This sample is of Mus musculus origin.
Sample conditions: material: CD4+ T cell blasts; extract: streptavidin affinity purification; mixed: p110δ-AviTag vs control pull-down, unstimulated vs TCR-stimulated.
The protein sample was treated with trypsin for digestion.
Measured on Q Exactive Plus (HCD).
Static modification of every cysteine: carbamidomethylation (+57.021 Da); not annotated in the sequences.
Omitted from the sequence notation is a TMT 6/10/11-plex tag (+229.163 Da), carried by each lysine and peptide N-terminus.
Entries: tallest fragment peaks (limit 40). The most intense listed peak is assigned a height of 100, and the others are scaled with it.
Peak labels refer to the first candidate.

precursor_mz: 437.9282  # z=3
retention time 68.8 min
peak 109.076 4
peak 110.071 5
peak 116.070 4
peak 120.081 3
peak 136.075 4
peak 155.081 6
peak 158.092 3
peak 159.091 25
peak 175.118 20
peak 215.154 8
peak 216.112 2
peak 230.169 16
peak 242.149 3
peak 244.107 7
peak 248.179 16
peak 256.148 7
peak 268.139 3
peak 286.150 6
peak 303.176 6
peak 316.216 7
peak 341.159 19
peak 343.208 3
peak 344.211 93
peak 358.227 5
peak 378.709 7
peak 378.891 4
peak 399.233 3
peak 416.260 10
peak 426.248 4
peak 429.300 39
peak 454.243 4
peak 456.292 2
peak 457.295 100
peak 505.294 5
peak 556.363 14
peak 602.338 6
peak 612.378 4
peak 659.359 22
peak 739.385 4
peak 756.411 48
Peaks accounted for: 175.12 -> y1, 303.18 -> y2, 416.26 -> y3, 602.34 -> y4, 659.36 -> y5, 756.41 -> y6, 378.71 -> y6²⁺, 344.21 -> b1, 457.30 -> b2, 556.36 -> b3, 158.09 -> y1-NH3, 286.15 -> y2-NH3, 399.23 -> y3-NH3, 739.39 -> y6-NH3, 316.22 -> a1, 429.30 -> a2, 155.08 -> internal-PG, 216.11 -> internal-GW-CO, 242.15 -> internal-LQ, 244.11 -> internal-GW, 341.16 -> internal-PGW, 454.24 -> internal-PGWL, 159.09 -> imm(W), 230.17 -> whole tag
Best candidate: NIVPGWLQR
Estimated probability: 99%
Runners-up: none close
Explained intensity: 85% | Backbone bonds with an ion: 8 of 8 | From protein: Nuclear pore complex protein Nup153 (Nup153, E9Q3G8) | Protein's organism: Mus musculus | Precursor neutral mass: 1310.763 Da | Stretches of unproven order: none